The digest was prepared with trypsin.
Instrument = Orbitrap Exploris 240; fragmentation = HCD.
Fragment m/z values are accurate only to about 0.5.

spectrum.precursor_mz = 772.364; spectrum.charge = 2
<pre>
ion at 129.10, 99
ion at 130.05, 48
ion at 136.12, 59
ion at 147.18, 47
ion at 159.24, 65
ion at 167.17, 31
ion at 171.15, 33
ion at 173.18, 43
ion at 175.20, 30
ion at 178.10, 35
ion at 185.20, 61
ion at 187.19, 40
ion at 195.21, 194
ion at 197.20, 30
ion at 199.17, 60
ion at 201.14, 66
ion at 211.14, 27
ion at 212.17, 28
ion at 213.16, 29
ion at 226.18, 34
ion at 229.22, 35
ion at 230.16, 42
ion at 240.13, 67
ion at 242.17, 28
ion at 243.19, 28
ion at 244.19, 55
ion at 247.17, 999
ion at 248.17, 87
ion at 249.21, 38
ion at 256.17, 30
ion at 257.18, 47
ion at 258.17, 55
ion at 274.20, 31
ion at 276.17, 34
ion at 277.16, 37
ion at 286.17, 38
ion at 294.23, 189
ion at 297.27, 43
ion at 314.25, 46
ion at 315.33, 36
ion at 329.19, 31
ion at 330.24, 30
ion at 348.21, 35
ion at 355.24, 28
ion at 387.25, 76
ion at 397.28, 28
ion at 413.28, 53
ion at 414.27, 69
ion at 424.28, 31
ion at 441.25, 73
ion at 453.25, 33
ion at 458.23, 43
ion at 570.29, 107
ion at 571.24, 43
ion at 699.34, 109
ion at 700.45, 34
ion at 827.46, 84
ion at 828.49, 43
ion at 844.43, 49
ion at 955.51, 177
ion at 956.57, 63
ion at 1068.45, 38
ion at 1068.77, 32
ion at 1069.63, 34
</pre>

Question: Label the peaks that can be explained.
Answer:
* 247.17 = y2
* 348.21 = y3
* 195.21 = b2
* 294.23 = b3
* 441.25 = b4
* 570.29 = b5
* 699.34 = b6
* 827.46 = b7
* 955.51 = b8
* 229.22 = y2-H2O
* 387.25 = y4-H2O
* 458.23 = y5-H2O
* 276.17 = b3-H2O
* 167.17 = a2
* 413.28 = a4
* 571.24 = b5 isotope

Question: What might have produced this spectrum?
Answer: GHVFEEQQIAGTPM (confidence 0.99)